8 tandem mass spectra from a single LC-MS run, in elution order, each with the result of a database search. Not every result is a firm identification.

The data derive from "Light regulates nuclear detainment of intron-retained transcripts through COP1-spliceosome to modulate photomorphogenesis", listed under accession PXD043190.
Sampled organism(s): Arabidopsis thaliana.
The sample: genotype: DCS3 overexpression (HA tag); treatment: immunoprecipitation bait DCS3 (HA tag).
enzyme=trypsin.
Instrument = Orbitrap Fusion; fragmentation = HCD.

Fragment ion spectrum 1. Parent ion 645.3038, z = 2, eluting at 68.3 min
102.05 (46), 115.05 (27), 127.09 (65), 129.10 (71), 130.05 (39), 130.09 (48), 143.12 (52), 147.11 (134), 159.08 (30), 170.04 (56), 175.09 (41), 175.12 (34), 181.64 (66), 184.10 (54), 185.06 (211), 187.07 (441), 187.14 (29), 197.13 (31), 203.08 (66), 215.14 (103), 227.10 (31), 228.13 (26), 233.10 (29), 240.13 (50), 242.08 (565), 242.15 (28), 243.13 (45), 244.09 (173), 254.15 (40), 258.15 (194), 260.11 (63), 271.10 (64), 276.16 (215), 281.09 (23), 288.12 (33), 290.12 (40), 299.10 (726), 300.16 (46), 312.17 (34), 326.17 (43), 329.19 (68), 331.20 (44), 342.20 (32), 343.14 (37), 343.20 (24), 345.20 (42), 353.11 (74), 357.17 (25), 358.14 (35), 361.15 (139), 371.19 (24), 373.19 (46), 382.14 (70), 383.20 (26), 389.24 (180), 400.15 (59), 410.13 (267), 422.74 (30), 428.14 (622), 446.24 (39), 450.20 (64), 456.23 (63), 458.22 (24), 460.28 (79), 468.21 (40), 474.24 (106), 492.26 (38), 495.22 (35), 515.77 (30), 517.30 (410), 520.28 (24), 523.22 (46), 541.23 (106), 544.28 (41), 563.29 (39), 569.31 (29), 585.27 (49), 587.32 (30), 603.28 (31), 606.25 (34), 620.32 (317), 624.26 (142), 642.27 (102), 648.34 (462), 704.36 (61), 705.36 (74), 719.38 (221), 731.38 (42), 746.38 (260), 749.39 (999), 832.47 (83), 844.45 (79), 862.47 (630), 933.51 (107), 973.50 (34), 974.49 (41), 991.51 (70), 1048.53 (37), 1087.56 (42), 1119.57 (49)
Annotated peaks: 102.05 is imm E, 115.05 is internal GG, 129.10 is y1-H2O, 130.09 is y1-NH3, 147.11 is y1, 159.08 is internal GE-CO, 185.06 is b2, 187.07 is internal GE, 187.14 is internal LT-CO, 197.13 is internal LT-H2O, 215.14 is internal LT, 233.10 is internal TM, 242.08 is b3, 242.15 is internal GAI, 243.13 is internal EL, 244.09 is internal GGE, 258.15 is y2-H2O, 260.11 is internal MGA, 271.10 is a4, 276.16 is y2, 281.09 is b4-H2O, 290.12 is internal TMG, 299.10 is b4, 300.16 is internal GEL, 357.17 is internal GGEL, 361.15 is internal TMGA, 371.19 is internal GAIE, 373.19 is internal MGAI, 389.24 is y3, 400.15 is a5, 410.13 is b5-H2O, 422.74 is y8-H2O++, 428.14 is b5, 460.28 is y4, 515.77 is y10-H2O++, 517.30 is y5, 523.22 is b6-H2O, 541.23 is b6, 544.28 is y11-H2O++, 624.26 is b7-H2O, 642.27 is b7, 648.34 is y6, 731.38 is y7-H2O, 749.39 is y7, 844.45 is y8-H2O, 862.47 is y8, 973.50 is y9-H2O, 974.49 is y9-NH3, 991.51 is y9, 1048.53 is y10
Best match: SN[Ammonia-loss]GGELTMGAIEK
ID confidence: favoured, 75%

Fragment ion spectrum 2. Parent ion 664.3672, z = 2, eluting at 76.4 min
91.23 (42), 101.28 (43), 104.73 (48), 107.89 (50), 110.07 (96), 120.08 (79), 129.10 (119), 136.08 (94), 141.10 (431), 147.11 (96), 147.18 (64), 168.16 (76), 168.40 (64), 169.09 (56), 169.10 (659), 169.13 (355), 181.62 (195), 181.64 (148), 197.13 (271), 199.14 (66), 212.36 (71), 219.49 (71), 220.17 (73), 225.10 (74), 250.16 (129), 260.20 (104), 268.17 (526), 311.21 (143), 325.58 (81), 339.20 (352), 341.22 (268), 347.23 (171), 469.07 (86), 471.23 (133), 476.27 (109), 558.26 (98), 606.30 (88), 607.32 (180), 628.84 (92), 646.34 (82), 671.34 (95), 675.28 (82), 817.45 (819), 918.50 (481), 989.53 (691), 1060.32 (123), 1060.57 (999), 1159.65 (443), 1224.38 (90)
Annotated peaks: 129.10 is y1-H2O, 141.10 is a2, 147.11 is y1, 169.10 is b2, 169.13 is internal PV-CO, 197.13 is internal PV, 250.16 is b3-H2O, 260.20 is y2, 268.17 is b3, 311.21 is a4, 339.20 is b4, 347.23 is y3, 471.23 is internal PLME, 476.27 is y4, 558.26 is internal PLMES, 607.32 is y5, 628.84 is y12++, 671.34 is internal PLMESL, 817.45 is y7, 918.50 is y8, 989.53 is y9, 1060.57 is y10, 1159.65 is y11
Best match: APVAATPLMESLK
ID confidence: secure, 99%
Modifications: none | Formula: C59H102N14O18S | Calculated monoisotopic mass: 1326.7217 Da | Precursor mass error: -1.4 ppm | Share of listed intensity explained: 76% | Cleavages seen: 11 of 12 | Specificity: one end was not made by the enzyme

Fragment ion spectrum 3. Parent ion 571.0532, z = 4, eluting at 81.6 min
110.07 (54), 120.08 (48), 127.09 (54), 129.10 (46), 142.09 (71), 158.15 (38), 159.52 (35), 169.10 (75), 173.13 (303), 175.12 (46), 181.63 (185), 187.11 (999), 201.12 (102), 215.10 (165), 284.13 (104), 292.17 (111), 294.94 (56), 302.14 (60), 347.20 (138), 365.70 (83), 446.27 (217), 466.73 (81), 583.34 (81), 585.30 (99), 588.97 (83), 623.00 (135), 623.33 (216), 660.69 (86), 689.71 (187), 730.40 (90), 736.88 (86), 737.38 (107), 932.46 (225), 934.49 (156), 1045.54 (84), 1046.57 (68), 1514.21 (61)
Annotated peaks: 110.07 is imm H, 120.08 is imm F, 173.13 is internal SL-CO, 175.12 is y1, 187.11 is a2, 201.12 is internal SL, 215.10 is b2, 284.13 is b3-H2O, 292.17 is y5++, 302.14 is b3, 347.20 is y3, 365.70 is y6++, 446.27 is y4, 466.73 is y8++, 583.34 is y5, 585.30 is y15+++, 623.00 is y16+++, 623.33 is y16+++ isotope, 660.69 is y17+++, 689.71 is y18+++, 730.40 is y6, 736.88 is y13++, 737.38 is y13++ isotope, 932.46 is y8, 1045.54 is y9
Best match: DVSLLH[Oxidation]KPTTQISDFHVATR
ID confidence: favoured, 70%

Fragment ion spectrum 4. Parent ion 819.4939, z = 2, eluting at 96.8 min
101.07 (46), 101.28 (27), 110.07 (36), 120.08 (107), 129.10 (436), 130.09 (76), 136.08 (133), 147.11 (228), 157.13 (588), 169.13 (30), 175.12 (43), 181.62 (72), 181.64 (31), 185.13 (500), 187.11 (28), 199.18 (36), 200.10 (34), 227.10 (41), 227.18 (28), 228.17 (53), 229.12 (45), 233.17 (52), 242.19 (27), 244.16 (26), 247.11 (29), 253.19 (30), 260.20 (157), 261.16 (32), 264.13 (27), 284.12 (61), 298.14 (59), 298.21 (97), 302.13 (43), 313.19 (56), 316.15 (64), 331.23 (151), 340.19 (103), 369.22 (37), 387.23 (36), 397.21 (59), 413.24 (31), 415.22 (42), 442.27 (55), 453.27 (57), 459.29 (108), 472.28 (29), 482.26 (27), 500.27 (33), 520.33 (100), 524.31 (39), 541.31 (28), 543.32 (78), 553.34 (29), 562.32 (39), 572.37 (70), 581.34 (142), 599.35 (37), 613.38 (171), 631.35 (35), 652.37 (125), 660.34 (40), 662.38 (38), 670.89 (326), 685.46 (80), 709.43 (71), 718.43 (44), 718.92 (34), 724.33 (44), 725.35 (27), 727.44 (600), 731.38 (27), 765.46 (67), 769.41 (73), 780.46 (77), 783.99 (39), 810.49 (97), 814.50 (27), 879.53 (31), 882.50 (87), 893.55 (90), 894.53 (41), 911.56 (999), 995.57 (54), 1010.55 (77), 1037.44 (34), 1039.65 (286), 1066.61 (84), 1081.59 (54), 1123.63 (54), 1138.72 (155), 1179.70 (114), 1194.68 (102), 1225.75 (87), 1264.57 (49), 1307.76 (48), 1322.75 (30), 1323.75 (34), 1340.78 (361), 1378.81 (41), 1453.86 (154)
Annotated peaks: 101.07 is imm Q, 129.10 is y1-H2O, 130.09 is y1-NH3, 147.11 is y1, 157.13 is a2, 185.13 is b2, 187.11 is internal SV, 199.18 is internal IL-CO, 200.10 is internal QA, 227.10 is internal PE, 227.18 is internal IL, 228.17 is internal VK, 229.12 is internal LN[Deamidated], 242.19 is y2-H2O, 260.20 is y2, 284.12 is internal N[Deamidated]SV-H2O, 298.14 is internal LN[Deamidated]S-H2O, 298.21 is b3, 302.13 is internal N[Deamidated]SV, 313.19 is internal LQA, 316.15 is internal LN[Deamidated]S, 331.23 is y3, 340.19 is internal PEL, 413.24 is b4, 415.22 is internal LN[Deamidated]SV, 442.27 is y4-NH3, 453.27 is internal PELL, 459.29 is y4, 472.28 is a5, 482.26 is b5-H2O, 500.27 is b5, 520.33 is y9++, 572.37 is y5, 599.35 is b6, 613.38 is y11++, 652.37 is internal PELLQA, 662.38 is y12-NH3++, 670.89 is y12++, 685.46 is y6, 709.43 is b7-H2O, 718.43 is y13-H2O++, 718.92 is y13-NH3++, 727.44 is b7, 783.99 is y14++, 810.49 is parent-H2O++, 814.50 is y7, 893.55 is y8-H2O, 894.53 is y8-NH3, 911.56 is y8, 1039.65 is y9, 1066.61 is b10, 1138.72 is y10, 1179.70 is b11, 1225.75 is y11, 1307.76 is b12, 1323.75 is y12-NH3, 1340.78 is y12, 1378.81 is b13, 1453.86 is y13
Best match: AILN[Deamidated]SVKPELLQALK
ID confidence: secure, 99%
Modifications: deamidation on N4 | Formula: C75H132N18O22 | Calculated monoisotopic mass: 1636.9764 Da | Precursor mass error: -1.9 ppm | Share of listed intensity explained: 78% | Cleavages seen: 14 of 14 | Taxon: Arabidopsis thaliana

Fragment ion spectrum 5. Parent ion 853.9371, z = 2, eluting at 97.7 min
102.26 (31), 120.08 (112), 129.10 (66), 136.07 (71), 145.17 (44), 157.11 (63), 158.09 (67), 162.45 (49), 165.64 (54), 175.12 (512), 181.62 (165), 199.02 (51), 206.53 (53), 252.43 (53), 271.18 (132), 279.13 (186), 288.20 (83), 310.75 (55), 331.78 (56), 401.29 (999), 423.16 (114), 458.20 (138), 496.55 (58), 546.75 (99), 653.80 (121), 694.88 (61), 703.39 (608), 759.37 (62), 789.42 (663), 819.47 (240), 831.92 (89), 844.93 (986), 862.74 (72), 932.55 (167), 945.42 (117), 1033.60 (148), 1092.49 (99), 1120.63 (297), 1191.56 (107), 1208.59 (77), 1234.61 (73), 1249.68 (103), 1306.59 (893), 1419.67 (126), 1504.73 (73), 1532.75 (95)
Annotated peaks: 120.08 is imm F, 157.11 is y1-H2O, 158.09 is y1-NH3, 175.12 is y1, 271.18 is y2-NH3, 288.20 is y2, 401.29 is y3, 458.20 is b4, 546.75 is b10++, 653.80 is b12++, 694.88 is y12-NH3++, 703.39 is y12++, 789.42 is y14++, 819.47 is y7, 844.93 is parent-H2O++, 932.55 is y8, 945.42 is b9, 1033.60 is y9, 1092.49 is b10, 1120.63 is y10, 1191.56 is b11, 1249.68 is y11, 1306.59 is b12, 1419.67 is b13, 1532.75 is b14
Best match: EGDRESTLGFVDLLR
ID confidence: secure, 99%
Modifications: none | Formula: C73H119N21O26 | Calculated monoisotopic mass: 1705.8635 Da | Precursor mass error: -2.3 ppm | Share of listed intensity explained: 82% | Cleavages seen: 13 of 14 | Taxon: Arabidopsis thaliana | Specificity: one end was not made by the enzyme

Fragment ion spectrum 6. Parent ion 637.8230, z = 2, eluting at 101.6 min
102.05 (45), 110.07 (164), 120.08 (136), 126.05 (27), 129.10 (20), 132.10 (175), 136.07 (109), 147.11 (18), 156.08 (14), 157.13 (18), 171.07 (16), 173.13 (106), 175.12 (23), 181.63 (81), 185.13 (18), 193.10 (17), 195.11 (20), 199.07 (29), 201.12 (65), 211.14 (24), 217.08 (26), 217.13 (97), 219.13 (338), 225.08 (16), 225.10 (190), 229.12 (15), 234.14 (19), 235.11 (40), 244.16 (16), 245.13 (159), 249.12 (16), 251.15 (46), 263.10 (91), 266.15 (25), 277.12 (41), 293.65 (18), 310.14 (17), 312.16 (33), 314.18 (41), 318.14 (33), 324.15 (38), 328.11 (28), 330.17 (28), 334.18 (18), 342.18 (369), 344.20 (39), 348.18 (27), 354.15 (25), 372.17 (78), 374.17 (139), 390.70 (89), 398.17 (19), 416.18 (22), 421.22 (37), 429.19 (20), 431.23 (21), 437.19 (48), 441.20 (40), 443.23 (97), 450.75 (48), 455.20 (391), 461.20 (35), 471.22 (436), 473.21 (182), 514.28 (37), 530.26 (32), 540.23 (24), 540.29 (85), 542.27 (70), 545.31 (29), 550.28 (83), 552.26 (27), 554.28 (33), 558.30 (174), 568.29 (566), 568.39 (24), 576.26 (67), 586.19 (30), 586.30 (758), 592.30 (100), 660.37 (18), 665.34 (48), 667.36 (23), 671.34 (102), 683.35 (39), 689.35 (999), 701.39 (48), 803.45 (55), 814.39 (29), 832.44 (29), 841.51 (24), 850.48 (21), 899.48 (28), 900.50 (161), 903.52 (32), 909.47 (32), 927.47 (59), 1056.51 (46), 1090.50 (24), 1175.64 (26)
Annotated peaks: 102.05 is imm E, 110.07 is imm H, 120.08 is imm F, 132.10 is y1, 195.11 is internal PP, 199.07 is internal ES-H2O, 201.12 is y2-H2O, 211.14 is internal IP, 217.08 is internal ES, 217.13 is internal PF-CO, 219.13 is y2, 225.10 is b2, 235.11 is internal SF, 245.13 is internal PF, 249.12 is internal FT, 277.12 is internal FE, 293.65 is b5++, 330.17 is y3-H2O, 342.18 is b6++, 348.18 is y3, 354.15 is b3-H2O, 372.17 is b3, 374.17 is internal PFE, 390.70 is b7++, 455.20 is b4-H2O, 461.20 is internal PFES, 471.22 is internal PPFE, 473.21 is b4, 558.30 is a5, 568.29 is b5-H2O, 586.30 is b5, 592.30 is y5, 665.34 is b6-H2O, 671.34 is y6-H2O, 683.35 is b6, 689.35 is y6, 927.47 is b8, 1056.51 is b9
Best match: HSFTIPPFESL
ID confidence: secure, 99%
Modifications: none | Formula: C61H87N13O17 | Calculated monoisotopic mass: 1273.6343 Da | Precursor mass error: -2.2 ppm | Share of listed intensity explained: 72% | Cleavages seen: 9 of 10 | Specificity: one end was not made by the enzyme

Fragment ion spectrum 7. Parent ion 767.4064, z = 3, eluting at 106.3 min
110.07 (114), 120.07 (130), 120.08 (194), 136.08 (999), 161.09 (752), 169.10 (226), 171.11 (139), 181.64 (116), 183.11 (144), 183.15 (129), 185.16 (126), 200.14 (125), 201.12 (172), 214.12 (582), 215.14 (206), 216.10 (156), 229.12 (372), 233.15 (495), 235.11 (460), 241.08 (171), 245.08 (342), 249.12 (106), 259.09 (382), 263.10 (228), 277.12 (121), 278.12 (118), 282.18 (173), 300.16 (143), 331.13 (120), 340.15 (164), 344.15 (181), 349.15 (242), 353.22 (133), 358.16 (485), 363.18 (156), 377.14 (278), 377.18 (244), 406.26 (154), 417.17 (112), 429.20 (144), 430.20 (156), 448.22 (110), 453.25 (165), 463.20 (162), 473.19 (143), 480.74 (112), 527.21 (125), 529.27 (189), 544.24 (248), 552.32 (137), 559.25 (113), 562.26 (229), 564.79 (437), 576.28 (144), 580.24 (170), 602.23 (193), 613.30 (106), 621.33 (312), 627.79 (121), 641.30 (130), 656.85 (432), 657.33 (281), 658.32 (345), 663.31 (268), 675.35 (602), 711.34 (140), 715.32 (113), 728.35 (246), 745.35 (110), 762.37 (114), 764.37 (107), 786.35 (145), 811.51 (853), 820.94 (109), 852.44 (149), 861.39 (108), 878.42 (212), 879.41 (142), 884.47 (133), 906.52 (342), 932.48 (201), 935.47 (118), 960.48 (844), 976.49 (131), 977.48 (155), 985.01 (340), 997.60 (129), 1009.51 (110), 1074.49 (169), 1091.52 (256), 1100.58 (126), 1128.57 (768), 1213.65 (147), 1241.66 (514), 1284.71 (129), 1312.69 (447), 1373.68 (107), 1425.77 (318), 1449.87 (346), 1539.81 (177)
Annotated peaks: no ion series assigned
Best match: unidentified

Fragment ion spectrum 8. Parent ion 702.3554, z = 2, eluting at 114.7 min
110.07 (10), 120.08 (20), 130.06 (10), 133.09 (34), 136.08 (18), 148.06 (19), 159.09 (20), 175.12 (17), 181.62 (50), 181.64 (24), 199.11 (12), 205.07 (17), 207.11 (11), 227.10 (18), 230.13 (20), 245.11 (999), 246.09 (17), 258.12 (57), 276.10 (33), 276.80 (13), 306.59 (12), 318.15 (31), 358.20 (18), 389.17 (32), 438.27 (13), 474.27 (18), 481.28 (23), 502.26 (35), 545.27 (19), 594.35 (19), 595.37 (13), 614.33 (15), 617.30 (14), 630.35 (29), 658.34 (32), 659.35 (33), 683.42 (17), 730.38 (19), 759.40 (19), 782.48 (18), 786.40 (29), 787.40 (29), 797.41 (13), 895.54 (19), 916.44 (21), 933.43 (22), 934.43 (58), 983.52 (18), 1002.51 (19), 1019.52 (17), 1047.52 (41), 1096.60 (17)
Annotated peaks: 148.06 is y1, 159.09 is imm W, 205.07 is internal GM[Oxidation], 227.10 is y2-H2O, 230.13 is a2, 245.11 is y2, 258.12 is b2, 276.10 is internal AGM[Oxidation], 318.15 is internal GM[Oxidation]L, 358.20 is y3, 658.34 is b6, 786.40 is b8, 933.43 is b9
Best match: WAMLGVAGM[Oxidation]LLPE
ID confidence: favoured, 65%
Alternative assignments: WAM[Oxidation]LGVAGMLLPE - outside chance, 30%
Same sequence; the site is what is uncertain.
Taxon: Arabidopsis thaliana